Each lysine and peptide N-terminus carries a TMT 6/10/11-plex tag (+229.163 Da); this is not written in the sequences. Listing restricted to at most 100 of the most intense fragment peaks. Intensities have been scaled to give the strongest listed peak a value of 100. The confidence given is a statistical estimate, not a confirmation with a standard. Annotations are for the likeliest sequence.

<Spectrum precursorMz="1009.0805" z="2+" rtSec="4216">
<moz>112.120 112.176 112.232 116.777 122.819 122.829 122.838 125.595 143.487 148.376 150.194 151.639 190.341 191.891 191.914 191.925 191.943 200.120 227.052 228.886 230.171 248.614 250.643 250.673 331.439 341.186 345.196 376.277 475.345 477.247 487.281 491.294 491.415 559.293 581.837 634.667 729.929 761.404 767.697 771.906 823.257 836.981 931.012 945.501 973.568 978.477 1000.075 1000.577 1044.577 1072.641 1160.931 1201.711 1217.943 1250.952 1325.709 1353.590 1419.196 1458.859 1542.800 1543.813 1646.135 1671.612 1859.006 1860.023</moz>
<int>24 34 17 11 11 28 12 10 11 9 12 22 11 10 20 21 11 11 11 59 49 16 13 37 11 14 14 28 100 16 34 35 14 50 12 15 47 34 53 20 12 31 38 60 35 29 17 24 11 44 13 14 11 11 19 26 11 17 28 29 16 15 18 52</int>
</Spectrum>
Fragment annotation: [(230.171, "whole tag"), (345.196, "b1"), (376.277, "y1"), (475.345, "y2"), (559.293, "b3"), (729.929, "y9^2+"), (771.906, "b10^2+"), (836.981, "y11^2+"), (945.501, "y6"), (973.568, "b5"), (1000.075, "precursor-H2O^2+"), (1000.577, "precursor-H2O^2+ isotope"), (1044.577, "y7"), (1072.641, "b6"), (1458.859, "y9"), (1542.800, "b10"), (1543.813, "b10 isotope")]
Peptide: DVDGKVPEEDVK
Assignment confidence: confident
Runners-up: nothing close
PTMs: only the fixed ones; Formula: C80[13C]12H152N17[15N]3O29; Calculated monoisotopic mass: 2016.1348 Da; Matched intensity: 39%; Protein: Chaperone protein DnaK (dnaK, A0A171J8M4); Residues: 523-534; Residues whose order the peaks leave open: V2-D3, G4-K5, P7-D10

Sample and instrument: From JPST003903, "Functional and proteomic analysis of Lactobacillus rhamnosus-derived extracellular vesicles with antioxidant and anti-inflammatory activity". The sample was obtained from Lacticaseibacillus rhamnosus. The study compares the proteomes of naturally secreted extracellular vesicles (EVs) and artificially generated cell-derived vesicles (CDVs) from a water kefir isolate of Lactobacillus rhamnosus. The vesicle types were also compared in antioxidant and anti-inflammatory cell assays. Six samples were TMT 6-plex labelled and pooled into one LC-MS/MS run. Sample conditions: strain: BS-Pro-8 (KCTC 15876BP); material: bacterial vesicles (extracellular vesicles and cell-derived vesicles, pooled); method: TMT 6-plex, nano-LC C18, Orbitrap Exploris 480; tmt channels: extracellular vesicles and cell-derived vesicles. The proteins were cleaved with trypsin. Note that fragmentation was by HCD.